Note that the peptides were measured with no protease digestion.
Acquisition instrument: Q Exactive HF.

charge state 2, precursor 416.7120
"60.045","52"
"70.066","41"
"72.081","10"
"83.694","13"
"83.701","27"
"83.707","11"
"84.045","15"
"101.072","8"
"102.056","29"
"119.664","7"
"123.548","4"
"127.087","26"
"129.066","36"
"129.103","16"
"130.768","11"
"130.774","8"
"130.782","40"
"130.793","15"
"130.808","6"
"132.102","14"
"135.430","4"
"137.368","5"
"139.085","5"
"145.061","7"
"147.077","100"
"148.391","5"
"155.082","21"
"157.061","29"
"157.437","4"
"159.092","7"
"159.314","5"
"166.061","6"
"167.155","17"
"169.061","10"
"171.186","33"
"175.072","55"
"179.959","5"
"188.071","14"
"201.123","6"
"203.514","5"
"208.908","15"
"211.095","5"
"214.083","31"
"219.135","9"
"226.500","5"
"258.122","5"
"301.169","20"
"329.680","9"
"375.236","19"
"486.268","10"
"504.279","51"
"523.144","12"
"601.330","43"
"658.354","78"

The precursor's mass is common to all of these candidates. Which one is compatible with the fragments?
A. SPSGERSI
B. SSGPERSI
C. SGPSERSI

It's B: SSGPERSI. b and y ions matched in the spectrum: 4 for A, 9 for B and 5 for C.

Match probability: 0.99
Ions assigned: 147.077 a2 | 658.354 y6 | 175.072 b2 | 60.045 a1 | 504.279 y4 | 601.330 y5 | 70.066 imm P | 214.083 b3-H2O | 102.056 imm E | 157.061 b2-H2O | 127.087 GP-CO internal | 155.082 GP internal | 301.169 y5 2+ | 375.236 y3 | 84.045 imm E-H2O | 132.102 y1 | 486.268 y4-H2O | 219.135 y2 | 329.680 y6 2+ | 145.061 SG internal | 201.123 y2-H2O